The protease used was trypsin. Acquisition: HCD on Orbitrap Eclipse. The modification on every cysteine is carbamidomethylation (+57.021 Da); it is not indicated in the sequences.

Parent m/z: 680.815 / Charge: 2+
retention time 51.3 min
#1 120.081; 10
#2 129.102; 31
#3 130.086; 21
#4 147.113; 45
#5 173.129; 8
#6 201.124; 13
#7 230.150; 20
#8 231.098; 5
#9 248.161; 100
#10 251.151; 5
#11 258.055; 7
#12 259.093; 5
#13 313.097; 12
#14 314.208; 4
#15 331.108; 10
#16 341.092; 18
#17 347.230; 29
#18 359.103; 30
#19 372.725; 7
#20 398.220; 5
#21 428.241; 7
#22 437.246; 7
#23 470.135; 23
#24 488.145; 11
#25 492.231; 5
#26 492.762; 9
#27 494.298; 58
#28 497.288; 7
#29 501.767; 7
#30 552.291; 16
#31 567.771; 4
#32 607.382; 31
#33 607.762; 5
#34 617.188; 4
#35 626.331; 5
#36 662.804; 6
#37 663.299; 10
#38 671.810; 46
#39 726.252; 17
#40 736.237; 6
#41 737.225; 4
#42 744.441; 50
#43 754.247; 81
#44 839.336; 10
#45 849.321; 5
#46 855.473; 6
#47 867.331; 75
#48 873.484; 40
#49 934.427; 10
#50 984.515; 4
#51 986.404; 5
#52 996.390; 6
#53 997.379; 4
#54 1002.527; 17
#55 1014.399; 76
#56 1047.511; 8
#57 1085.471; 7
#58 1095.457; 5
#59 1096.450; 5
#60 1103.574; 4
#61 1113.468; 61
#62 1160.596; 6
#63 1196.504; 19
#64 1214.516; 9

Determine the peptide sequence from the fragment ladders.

The precursor m/z of 680.815 at charge 2+ translates to a neutral mass of 1359.615 Da.

y ladder (C-terminus first), start = water + proton (19.018):
y1 147.113: +128.095 = K
y2 248.161: +101.048 = T
y3 347.230: +99.069 = V
y4 494.298: +147.068 = F
y5 607.382: +113.084 = L/I
y6 744.441: +137.059 = H
y7 873.484: +129.043 = E
y8 1002.527: +129.043 = E
y9 1103.574: +101.047 = T
Difference between MH+ and the last y ion: 257.05 = a stretch that the mass alone does not identify

b ions read from the N-terminal end; the starting point is a proton (1.007):
b? 258.055: +257.048 = a stretch that the mass alone does not identify
b? 359.103: +101.048 = T
b? 488.145: +129.042 = E
b? 617.188: +129.043 = E
b? 754.247: +137.059 = H
b? 867.331: +113.084 = L/I
b? 1014.399: +147.068 = F
b? 1113.468: +99.069 = V
b? 1214.516: +101.048 = T
Gap from the last b ion to MH+ - H2O: 128.10 = K

What the steps support is (257.048 Da)TEEHLFVTK; they leave the rest open. Leu and Ile weigh the same, so both are written L.

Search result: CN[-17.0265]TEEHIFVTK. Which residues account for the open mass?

257.048: C[+57.0215]N[-17.0265], 257.047 by calculation
Its calculated mass is 1359.613 Da, and the precursor gives 1359.615.

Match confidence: very likely
Fragment matches: 120.081 immonium F, 129.102 y1-H2O, 130.086 y1-NH3, 147.113 y1, 173.129 VT-CO internal, 201.124 VT internal, 230.150 y2-H2O, 231.098 TE internal, 248.161 y2, 251.151 HI internal, 258.055 b2, 259.093 EE internal, 331.108 a3, 341.092 b3-H2O, 347.230 y3, 359.103 b3, 372.725 y6 2+, 398.220 HIF internal, 428.241 y7-H2O 2+, 437.246 y7 2+, 470.135 b4-H2O, 488.145 b4, 492.762 y8-H2O 2+, 494.298 y4, 497.288 HIFV internal, 501.767 y8 2+, 552.291 y9 2+, 607.382 y5, 607.762 b10 2+, 617.188 b5, 671.810 parent-H2O 2+, 726.252 a6, 736.237 b6-H2O, 737.225 b6-NH3, 744.441 y6, 754.247 b6, 839.336 a7, 849.321 b7-H2O, 855.473 y7-H2O, 867.331 b7, 873.484 y7, 984.515 y8-H2O, 986.404 a8, 996.390 b8-H2O, 997.379 b8-NH3, 1002.527 y8, 1014.399 b8, 1085.471 a9, 1095.457 b9-H2O, 1096.450 b9-NH3, 1103.574 y9, 1113.468 b9, 1196.504 b10-H2O, 1214.516 b10